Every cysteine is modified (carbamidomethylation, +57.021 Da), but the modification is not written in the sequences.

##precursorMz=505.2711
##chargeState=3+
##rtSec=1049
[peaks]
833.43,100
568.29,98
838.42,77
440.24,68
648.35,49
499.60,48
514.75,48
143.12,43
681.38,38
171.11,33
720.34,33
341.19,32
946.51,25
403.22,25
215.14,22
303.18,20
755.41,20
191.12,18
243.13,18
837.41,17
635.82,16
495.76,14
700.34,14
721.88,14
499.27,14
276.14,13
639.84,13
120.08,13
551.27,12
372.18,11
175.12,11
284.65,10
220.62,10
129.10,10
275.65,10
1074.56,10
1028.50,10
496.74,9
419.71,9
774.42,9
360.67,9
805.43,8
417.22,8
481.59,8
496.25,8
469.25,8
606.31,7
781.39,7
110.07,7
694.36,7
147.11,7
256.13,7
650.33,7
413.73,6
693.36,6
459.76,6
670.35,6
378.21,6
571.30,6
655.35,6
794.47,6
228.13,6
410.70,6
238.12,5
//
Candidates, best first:
* AFSRNSGLIQHQR: 99%
Formula: C64H104N24O19
Monoisotopic mass: 1512.7910 Da
Error: +0.3 ppm
Order not shown by the fragments: S3-G7
Peak assignments: 175.12 -> y1, 303.18 -> y2, 440.24 -> y3, 220.62 -> y3(2+), 568.29 -> y4, 284.65 -> y4(2+), 681.38 -> y5, 341.19 -> y5(2+), 794.47 -> y6, 648.35 -> y11(2+), 721.88 -> y12(2+), 481.59 -> y12(3+), 720.34 -> b7, 360.67 -> b7(2+), 833.43 -> b8, 417.22 -> b8(2+), 946.51 -> b9, 606.31 -> b11(2+), 670.35 -> b12(2+), 551.27 -> y4-NH3, 276.14 -> y4-NH3(2+), 639.84 -> y11-NH3(2+), 191.12 -> a2, 805.43 -> a8, 499.27 -> prec-H2O(3+), 499.60 -> prec-NH3(3+), 143.12 -> internal-GL-CO, 171.11 -> internal-GL, 110.07 -> Imm-H, 120.08 -> Imm-F

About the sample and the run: The sample: run type: standard. Fragmentation mode: HCD. Sample: chemically synthesised peptides.